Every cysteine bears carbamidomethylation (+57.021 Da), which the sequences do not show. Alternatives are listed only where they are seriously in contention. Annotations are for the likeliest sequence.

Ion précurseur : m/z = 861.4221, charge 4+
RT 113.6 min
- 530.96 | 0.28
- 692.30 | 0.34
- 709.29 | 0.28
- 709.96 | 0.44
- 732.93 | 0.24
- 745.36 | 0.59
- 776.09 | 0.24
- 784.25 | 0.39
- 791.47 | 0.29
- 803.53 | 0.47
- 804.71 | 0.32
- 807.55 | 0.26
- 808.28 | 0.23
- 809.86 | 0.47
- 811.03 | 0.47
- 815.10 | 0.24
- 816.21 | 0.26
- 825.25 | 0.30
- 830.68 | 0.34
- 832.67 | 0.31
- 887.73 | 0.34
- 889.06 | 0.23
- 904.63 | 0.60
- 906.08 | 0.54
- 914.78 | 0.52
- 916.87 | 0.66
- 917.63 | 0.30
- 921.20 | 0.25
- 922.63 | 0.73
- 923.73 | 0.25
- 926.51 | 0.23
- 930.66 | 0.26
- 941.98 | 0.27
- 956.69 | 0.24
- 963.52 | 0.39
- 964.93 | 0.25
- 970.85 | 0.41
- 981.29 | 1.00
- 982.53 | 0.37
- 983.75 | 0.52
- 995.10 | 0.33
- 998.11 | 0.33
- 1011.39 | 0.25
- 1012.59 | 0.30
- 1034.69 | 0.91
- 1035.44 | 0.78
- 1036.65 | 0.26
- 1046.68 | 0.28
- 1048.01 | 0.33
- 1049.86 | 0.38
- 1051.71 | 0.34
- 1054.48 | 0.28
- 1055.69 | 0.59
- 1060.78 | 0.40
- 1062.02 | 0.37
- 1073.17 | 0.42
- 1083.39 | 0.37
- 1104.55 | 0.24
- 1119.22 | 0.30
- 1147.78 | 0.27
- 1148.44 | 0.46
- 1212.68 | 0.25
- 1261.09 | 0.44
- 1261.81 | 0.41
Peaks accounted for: none made
Matches: unassigned

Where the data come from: Sample: Schizosaccharomyces pombe OY26. Recorded for this sample: strain: oy26; material: whole cell lysate; extract: in-gel digest with AspN. Digestion enzyme: Asp-N. Peptides were fragmented with CID and the spectra were recorded on LTQ Orbitrap Elite. Fragment tolerance: 0.5 m/z.